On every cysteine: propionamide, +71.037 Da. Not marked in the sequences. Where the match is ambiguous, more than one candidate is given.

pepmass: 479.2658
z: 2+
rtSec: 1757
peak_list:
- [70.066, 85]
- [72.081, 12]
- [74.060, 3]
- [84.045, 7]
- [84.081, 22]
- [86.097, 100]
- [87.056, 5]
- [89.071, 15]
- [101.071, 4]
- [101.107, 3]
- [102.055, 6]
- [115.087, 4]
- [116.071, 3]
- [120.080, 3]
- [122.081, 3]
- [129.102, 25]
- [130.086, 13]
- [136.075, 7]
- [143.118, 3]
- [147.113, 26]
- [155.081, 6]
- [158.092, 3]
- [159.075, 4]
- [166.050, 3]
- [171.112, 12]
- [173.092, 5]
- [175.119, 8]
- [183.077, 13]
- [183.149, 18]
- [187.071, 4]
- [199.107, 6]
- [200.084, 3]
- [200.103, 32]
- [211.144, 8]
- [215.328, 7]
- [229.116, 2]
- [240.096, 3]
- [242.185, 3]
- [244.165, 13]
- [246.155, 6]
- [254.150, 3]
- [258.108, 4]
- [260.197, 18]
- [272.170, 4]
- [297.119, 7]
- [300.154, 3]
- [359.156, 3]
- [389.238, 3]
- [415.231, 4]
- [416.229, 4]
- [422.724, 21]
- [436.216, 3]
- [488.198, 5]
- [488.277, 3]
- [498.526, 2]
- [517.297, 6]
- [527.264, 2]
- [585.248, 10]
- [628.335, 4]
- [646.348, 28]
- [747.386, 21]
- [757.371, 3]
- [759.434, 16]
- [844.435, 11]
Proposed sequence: LPTEQEIK (secure, 99%)
PTMs: none; Calculated mass: 956.5179 Da; Mass error: -0.8 ppm; Explained intensity: 64%; Bonds covered: 6 of 7; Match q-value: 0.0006; Neutral mass: 956.517 Da
Interpreted peaks: {"y(1) +K": 147.113, "y(2) +I": 260.197, "y(3) +E": 389.238, "y(4) +Q": 517.297, "y(6) +TE": 747.386, "y(7) +P": 844.435, "y(7)(2+)": 422.724, "b(2) +LP": 211.144, "y(1)-H2O": 129.102, "y(1)-NH3": 130.086, "y(2)-H2O": 242.185, "y(5)-H2O": 628.335, "a(2)": 183.149, "int(PT-CO)": 171.112, "int(PT)": 199.107, "int(EQ-H2O)": 240.096, "int(EQ)": 258.108, "int(TEQ)": 359.156, "int(TEQE)": 488.198, "int(PTEQE)": 585.248, "immonium P": 70.066, "immonium T": 74.060, "immonium E-H2O": 84.045, "immonium K-NH3": 84.081, "immonium L/I": 86.097, "immonium Q": 101.071, "immonium K": 101.107, "immonium E": 102.055}

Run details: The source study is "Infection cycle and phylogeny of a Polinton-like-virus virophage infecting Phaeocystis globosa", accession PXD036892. Conditions of this sample: method: Q Exactive HF. The digesting enzyme was trypsin. These are HCD spectra.